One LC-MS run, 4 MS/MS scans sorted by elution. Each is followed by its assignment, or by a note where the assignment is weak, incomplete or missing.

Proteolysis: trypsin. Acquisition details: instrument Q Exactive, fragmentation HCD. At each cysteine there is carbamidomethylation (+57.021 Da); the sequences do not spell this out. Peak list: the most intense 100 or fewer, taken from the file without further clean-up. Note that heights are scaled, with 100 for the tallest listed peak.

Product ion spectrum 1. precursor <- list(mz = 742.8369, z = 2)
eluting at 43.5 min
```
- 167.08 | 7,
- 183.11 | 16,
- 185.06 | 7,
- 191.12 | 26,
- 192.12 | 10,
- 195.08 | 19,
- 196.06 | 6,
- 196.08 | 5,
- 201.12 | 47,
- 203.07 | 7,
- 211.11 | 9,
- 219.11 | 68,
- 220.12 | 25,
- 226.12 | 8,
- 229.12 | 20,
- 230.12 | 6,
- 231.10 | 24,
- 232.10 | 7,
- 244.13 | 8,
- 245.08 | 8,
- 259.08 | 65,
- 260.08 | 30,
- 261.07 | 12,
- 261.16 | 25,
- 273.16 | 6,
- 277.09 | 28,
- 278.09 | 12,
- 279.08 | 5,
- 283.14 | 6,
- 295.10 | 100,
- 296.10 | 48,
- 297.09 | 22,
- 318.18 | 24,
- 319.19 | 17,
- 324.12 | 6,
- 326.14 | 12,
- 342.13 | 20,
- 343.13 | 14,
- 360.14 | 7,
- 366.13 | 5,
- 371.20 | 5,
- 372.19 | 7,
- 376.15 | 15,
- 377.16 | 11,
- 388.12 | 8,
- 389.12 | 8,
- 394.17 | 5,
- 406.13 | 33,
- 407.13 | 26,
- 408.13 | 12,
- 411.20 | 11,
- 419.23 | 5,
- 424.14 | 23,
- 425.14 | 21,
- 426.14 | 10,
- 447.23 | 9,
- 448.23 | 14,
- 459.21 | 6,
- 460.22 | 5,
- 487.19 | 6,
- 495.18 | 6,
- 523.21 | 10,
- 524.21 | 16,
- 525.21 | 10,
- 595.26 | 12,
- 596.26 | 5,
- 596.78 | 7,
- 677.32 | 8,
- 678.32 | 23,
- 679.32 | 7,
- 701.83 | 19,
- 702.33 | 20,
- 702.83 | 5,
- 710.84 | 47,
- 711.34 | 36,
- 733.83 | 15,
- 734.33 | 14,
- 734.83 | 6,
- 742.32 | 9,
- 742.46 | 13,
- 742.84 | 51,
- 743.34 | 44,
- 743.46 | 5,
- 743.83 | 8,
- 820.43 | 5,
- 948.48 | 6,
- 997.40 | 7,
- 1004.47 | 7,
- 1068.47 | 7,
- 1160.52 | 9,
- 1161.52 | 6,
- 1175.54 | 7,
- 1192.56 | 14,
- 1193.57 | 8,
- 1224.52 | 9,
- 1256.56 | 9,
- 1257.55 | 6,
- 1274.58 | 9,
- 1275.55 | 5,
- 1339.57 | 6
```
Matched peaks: no assignments
Possible sequences: unassigned

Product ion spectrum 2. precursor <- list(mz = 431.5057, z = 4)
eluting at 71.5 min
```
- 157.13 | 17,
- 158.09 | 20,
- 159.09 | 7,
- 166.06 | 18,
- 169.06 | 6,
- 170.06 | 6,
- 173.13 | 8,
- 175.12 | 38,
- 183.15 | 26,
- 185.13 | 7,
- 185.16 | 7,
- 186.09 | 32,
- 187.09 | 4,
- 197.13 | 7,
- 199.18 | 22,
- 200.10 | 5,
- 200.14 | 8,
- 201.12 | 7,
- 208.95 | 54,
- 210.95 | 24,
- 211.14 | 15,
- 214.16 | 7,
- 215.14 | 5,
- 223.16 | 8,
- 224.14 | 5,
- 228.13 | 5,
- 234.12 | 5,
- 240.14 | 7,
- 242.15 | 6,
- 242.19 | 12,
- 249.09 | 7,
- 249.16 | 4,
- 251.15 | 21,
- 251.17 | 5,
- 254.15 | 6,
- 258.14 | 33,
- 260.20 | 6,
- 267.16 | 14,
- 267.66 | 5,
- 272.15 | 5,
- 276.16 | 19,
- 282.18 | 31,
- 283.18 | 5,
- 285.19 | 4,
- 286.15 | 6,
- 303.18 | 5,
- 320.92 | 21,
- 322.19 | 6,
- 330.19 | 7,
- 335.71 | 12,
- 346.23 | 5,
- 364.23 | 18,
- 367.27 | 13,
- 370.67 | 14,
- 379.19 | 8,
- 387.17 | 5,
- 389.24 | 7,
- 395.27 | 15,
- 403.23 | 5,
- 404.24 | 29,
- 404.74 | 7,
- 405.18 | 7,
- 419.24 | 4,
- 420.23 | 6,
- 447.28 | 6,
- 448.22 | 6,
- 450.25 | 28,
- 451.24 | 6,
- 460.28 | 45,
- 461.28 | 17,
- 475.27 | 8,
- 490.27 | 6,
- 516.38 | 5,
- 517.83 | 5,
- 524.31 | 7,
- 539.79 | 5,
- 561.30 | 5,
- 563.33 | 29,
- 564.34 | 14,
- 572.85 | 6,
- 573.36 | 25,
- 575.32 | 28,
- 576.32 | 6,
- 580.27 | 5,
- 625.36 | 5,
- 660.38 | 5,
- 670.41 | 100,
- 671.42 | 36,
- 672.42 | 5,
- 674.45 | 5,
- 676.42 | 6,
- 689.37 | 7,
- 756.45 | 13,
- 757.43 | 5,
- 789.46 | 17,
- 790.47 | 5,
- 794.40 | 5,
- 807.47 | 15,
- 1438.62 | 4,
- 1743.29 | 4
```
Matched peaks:
276.16: y2
389.24: y3
460.28: y4
573.36: y5
670.41: y6
335.71: y6(2+)
807.47: y7
404.24: y7(2+)
242.19: b2
490.27: b4
689.37: b6
258.14: y2-H2O
789.46: y7-H2O
572.85: y10-NH3(2+)
272.15: b5-H2O(2+)
625.36: b6-CH4SO
282.18: int. PIA
364.23: int. LIH
395.27: int. PIAI
419.24: int. HPIA
448.22: int. KM(+15.99)TA
524.31: int. PIAIE
283.18: int. PIA M+1
404.74: y7(2+) M+1
461.28: y4 M+1
671.42: y6 M+1
672.42: y6 M+2
790.47: y7-H2O M+1
Possible sequences:
  IKM(+15.99)TAQLIHPIAIEK via the M+1 peak (very high)

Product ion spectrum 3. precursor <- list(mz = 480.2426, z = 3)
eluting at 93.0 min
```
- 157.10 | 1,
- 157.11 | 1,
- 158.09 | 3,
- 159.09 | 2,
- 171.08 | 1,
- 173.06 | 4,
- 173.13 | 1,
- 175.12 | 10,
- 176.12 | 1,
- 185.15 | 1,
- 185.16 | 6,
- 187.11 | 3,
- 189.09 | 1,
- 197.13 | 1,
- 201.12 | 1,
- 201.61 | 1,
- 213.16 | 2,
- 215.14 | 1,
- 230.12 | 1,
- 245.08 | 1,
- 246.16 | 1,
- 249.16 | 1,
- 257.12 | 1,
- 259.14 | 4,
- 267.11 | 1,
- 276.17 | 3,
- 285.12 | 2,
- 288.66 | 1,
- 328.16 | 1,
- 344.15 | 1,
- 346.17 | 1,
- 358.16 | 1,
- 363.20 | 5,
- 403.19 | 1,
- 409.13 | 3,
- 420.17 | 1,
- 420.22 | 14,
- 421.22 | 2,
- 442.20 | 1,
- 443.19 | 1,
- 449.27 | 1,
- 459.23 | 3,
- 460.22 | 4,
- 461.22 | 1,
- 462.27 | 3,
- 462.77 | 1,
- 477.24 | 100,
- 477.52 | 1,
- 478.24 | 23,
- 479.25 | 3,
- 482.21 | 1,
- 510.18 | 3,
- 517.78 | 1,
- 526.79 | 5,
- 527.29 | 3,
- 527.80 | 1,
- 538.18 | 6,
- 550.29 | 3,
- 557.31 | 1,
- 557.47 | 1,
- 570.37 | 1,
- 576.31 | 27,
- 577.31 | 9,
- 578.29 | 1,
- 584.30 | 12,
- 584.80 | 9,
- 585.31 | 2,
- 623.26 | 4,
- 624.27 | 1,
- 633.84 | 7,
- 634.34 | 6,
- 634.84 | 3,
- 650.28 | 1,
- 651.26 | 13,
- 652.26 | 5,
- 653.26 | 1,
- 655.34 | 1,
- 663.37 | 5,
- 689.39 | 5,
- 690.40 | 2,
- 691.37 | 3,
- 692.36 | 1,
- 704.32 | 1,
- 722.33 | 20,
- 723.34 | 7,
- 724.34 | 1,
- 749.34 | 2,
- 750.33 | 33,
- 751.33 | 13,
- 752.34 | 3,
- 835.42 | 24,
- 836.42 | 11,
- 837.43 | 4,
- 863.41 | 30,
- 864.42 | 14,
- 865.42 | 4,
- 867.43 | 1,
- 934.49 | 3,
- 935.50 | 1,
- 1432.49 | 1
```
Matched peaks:
175.12: y1
276.17: y2
363.20: y3
420.22: y4
477.24: y5
576.31: y6
288.66: y6(2+)
689.39: y7
526.79: y10(2+)
584.30: y11(2+)
633.84: y12(2+)
173.06: b2
538.18: b5
750.33: b7
863.41: b8
157.11: y1-H2O
158.09: y1-NH3
259.14: y2-NH3
346.17: y3-NH3
403.19: y4-NH3
201.61: y4-H2O(2+)
459.23: y5-H2O
460.22: y5-NH3
230.12: y5-H2O(2+)
517.78: y10-H2O(2+)
510.18: a5
722.33: a7
835.42: a8
157.10: int. VG
171.08: int. ST-H2O
185.16: int. VI-CO
189.09: int. ST
213.16: int. VI
176.12: y1 M+1
421.22: y4 M+1
461.22: y5-NH3 M+1
478.24: y5 M+1
479.25: y5 M+2
527.29: y10(2+) M+1
527.80: y10(2+) M+2
577.31: y6 M+1
584.80: y11(2+) M+1
585.31: y11(2+) M+2
634.34: y12(2+) M+1
634.84: y12(2+) M+2
690.40: y7 M+1
723.34: a7 M+1
724.34: a7 M+2
751.33: b7 M+1
752.34: b7 M+2
836.42: a8 M+1
837.43: a8 M+2
864.42: b8 M+1
865.42: b8 M+2
Possible sequences:
  GDVDEVILVGGSTR + a sodium ion in place of a proton (+21.982 Da) (site open) (high)

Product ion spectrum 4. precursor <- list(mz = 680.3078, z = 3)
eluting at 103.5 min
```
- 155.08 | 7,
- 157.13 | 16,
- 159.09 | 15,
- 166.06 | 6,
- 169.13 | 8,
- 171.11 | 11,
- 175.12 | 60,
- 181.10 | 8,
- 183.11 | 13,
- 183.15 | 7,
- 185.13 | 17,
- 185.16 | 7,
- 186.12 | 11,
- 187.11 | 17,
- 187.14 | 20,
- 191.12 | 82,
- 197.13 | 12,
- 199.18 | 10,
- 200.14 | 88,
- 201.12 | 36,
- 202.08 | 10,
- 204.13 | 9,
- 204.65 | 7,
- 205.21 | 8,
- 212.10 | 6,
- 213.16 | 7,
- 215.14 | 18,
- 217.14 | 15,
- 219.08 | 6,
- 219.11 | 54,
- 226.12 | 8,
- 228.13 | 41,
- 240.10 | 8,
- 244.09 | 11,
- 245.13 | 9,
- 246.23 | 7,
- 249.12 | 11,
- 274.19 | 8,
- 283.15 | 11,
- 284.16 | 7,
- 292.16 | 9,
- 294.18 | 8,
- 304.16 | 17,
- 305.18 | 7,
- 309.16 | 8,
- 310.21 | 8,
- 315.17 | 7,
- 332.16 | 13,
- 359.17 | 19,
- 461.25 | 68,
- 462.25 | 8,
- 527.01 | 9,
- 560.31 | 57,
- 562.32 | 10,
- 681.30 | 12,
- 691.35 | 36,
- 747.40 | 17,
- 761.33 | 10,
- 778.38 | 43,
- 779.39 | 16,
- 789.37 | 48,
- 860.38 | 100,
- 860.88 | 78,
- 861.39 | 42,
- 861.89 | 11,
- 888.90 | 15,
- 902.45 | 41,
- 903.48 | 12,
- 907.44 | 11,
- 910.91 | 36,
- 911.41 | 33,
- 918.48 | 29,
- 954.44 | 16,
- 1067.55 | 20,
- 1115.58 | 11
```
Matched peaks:
175.12: y1
461.25: y4
560.31: y5
691.35: y6
778.38: y7
761.33: y13(2+)
860.38: y15(2+)
910.91: y16(2+)
219.11: b2
191.12: a2
292.16: a3
332.16: int. MVT
462.25: y4 M+1
779.39: y7 M+1
860.88: y15(2+) M+1
861.39: y15(2+) M+2
861.89: y15(2+) M+3
911.41: y16(2+) M+1
Possible sequences:
  AFTPTQAEETYSMVTANR, carrying a sodium ion in place of a proton (+21.982 Da) at an undetermined site (low)